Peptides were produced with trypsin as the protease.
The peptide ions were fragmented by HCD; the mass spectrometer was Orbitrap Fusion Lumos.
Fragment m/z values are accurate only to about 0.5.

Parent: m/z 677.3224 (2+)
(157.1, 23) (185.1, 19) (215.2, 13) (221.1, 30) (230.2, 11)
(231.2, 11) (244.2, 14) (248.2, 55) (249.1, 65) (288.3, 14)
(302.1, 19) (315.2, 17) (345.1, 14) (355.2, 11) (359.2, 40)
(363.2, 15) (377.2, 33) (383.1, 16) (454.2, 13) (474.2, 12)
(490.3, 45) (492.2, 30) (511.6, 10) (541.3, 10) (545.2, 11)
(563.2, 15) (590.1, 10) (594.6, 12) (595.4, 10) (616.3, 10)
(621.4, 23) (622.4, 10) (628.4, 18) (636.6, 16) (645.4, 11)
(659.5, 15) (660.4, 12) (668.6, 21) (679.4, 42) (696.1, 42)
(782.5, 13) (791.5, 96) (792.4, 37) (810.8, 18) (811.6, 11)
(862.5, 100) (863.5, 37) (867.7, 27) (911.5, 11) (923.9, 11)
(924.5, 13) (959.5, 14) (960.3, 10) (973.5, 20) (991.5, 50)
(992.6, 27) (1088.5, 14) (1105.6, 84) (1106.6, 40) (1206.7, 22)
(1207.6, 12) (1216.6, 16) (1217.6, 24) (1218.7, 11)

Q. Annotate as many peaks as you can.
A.
y2 +TK	248.2
y3 +E	377.2
y4 +I	490.3
y5 +M	621.4
y7 +LG	791.5
y8 +A	862.5
y9 +E	991.5
y10 +N	1105.6
y11 +T	1206.7
b2 +M(+15.99)T	249.1
b3 +N	363.2
b4 +E	492.2
b5 +A	563.2
y3-18	359.2
y9-18	973.5
b3-18	345.1
b4-18	474.2
b5-18	545.2
b9-18	959.5
a2	221.1
b10-18 or y10-17	1088.5
precursor-18^2+	668.6
y5 13C	622.4
y7 13C	792.4
y8 13C	863.5
y9 13C	992.6

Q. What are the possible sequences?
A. M(+15.99)TNEALGMIETK
Confidence: 0.99

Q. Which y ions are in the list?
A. y2, y3, y4, y5, y7, y8, y9, y10 and y11.